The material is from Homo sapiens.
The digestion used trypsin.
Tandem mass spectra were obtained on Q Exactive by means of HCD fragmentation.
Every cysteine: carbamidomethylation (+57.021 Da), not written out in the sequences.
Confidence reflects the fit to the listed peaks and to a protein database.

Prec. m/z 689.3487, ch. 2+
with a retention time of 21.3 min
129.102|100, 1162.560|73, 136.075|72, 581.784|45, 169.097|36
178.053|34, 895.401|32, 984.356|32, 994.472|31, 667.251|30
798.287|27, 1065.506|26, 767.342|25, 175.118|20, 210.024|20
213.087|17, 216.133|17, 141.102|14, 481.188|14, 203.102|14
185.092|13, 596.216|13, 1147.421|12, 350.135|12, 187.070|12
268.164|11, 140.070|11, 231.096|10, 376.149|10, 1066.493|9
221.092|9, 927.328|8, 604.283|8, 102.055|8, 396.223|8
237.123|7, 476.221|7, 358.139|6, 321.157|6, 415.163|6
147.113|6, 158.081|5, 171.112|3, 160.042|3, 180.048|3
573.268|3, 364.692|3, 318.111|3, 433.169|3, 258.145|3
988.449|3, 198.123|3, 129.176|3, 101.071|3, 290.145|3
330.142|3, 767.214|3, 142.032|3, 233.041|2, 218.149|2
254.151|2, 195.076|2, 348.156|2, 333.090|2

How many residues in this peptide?
11 residues in total.

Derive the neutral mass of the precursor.
1376.683 Da, from (m/z − 1.00728) × 2.

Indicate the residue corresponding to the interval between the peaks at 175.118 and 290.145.
The distance between the peaks is 115.027, which fits the residue mass of aspartate (D), 115.027.

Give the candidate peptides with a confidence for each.
SKPAVQYQWDR 99%

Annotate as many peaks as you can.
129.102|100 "?", 1162.560|73 "y9", 136.075|72 "Y immonium", 581.784|45 "y9++", 169.097|36 "?"
178.053|34 "?", 895.401|32 "y6", 984.356|32 "?", 994.472|31 "y7", 667.251|30 "?"
798.287|27 "?", 1065.506|26 "y8", 767.342|25 "y5", 175.118|20 "y1", 210.024|20 "?"
213.087|17 "?", 216.133|17 "b2", 141.102|14 "?", 481.188|14 "?", 203.102|14 "?"
185.092|13 "?", 596.216|13 "?", 1147.421|12 "?", 350.135|12 "?", 187.070|12 "?"
268.164|11 "int PAV", 140.070|11 "?", 231.096|10 "?", 376.149|10 "?", 1066.493|9 "?"
221.092|9 "?", 927.328|8 "?", 604.283|8 "y4", 102.055|8 "?", 396.223|8 "int PAVQ"
237.123|7 "?", 476.221|7 "y3", 358.139|6 "?", 321.157|6 "?", 415.163|6 "?"
147.113|6 "?", 158.081|5 "?", 171.112|3 "?", 160.042|3 "?", 180.048|3 "?"
573.268|3 "y9-NH3++", 364.692|3 "?", 318.111|3 "?", 433.169|3 "?", 258.145|3 "?"
988.449|3 "?", 198.123|3 "b2-H2O", 129.176|3 "?", 101.071|3 "Q immonium", 290.145|3 "y2"
330.142|3 "?", 767.214|3 "?", 142.032|3 "?", 233.041|2 "?", 218.149|2 "?"
254.151|2 "?", 195.076|2 "?", 348.156|2 "?", 333.090|2 "?"